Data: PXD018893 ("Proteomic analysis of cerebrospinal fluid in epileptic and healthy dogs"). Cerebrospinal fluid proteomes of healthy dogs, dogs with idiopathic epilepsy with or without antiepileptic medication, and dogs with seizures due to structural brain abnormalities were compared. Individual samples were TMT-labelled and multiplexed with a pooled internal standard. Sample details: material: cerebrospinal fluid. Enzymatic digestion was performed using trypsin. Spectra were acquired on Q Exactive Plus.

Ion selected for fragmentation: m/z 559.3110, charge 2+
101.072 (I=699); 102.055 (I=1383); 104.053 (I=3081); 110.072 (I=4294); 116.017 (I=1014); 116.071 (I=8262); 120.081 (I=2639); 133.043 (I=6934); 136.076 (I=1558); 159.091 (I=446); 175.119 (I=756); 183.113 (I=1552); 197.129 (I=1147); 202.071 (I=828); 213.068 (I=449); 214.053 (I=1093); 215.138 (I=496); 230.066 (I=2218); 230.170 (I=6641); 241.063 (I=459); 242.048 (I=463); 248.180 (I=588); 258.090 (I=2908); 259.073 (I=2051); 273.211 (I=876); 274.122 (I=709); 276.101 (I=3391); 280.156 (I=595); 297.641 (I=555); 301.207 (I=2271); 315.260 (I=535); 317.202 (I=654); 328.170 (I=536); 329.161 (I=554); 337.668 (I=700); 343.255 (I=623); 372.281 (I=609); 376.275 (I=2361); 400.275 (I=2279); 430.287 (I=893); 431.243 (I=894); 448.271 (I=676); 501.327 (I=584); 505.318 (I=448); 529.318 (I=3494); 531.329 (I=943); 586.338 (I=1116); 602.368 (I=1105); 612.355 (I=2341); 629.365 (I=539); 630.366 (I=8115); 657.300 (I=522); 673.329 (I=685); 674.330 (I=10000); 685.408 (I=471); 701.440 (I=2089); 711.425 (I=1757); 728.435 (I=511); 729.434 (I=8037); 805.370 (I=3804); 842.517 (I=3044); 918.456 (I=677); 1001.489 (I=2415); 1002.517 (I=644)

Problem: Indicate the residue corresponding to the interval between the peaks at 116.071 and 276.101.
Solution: A difference of 160.030 is observed; it matches cysteine (C) with carbamidomethylation, residue mass 160.031.

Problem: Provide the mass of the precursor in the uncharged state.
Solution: Take the m/z, subtract 1.00728, multiply what remains by 2, and you get 1116.607 Da.

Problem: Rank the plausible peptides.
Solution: {"[TMT6plex]-AVETVIC[Carbamidomethyl]P": "confident"}

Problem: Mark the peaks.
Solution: {"102.055": "E immonium", "116.071": "y1", "133.043": "C(cam) immonium", "230.170": "whole tag", "258.090": "y2-H2O", "273.211": "a1", "276.101": "y2", "301.207": "b1", "372.281": "a2", "400.275": "b2", "501.327": "a3", "529.318": "b3", "602.368": "a4", "612.355": "b4-H2O", "630.366": "b4", "701.440": "a5", "711.425": "b5-H2O", "729.434": "b5", "842.517": "b6"}

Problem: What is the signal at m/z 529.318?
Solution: Peak m/z 529.318 -> b3: the first 3 residues (AVE), charge 1+.

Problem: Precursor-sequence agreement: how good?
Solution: Expected m/z 559.3099; deviation +2.0 ppm.

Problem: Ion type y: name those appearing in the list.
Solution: y1 and y2.

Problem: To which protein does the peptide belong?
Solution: Integral membrane protein 2 (A0A8C0PF88), residues 268 to 275 (shared; other genes: 1).